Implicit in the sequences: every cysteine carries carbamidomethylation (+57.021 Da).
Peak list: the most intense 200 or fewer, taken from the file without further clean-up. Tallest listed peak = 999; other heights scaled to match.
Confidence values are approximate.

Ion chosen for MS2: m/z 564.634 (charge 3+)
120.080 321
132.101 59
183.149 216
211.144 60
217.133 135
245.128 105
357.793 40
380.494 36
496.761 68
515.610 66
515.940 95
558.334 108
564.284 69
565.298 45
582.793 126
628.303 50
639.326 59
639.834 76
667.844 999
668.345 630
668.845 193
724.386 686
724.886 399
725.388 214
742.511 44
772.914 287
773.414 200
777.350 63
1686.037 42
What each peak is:
120.080 → F immonium
183.149 → internal PI-CO
211.144 → internal PI
217.133 → a2
245.128 → b2
496.761 → y8++
515.610 → y14+++
515.940 → y14+++ M+1
558.334 → y5
582.793 → y10++
639.326 → y11++
667.844 → y12++
668.345 → y12++ M+1
668.845 → y12++ M+2
724.386 → y13++
724.886 → y13++ M+1
725.388 → y13++ M+2
772.914 → y14++
773.414 → y14++ M+1
Interpretation: FPIGIGDRYDAAQLR, probability 99%
PTMs: none; Bond coverage: 7 of 14; Order not fixed by the main ion series: G6-D7, R8-D10, A11-R15

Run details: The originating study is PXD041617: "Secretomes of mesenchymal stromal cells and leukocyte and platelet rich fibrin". organism=Homo sapiens. Sample details: material: L-PRF conditioned medium; extract: conditioned medium, 3 kDa ultrafiltration. Protein cleavage by trypsin. Run on LTQ Orbitrap Elite, fragmented with HCD.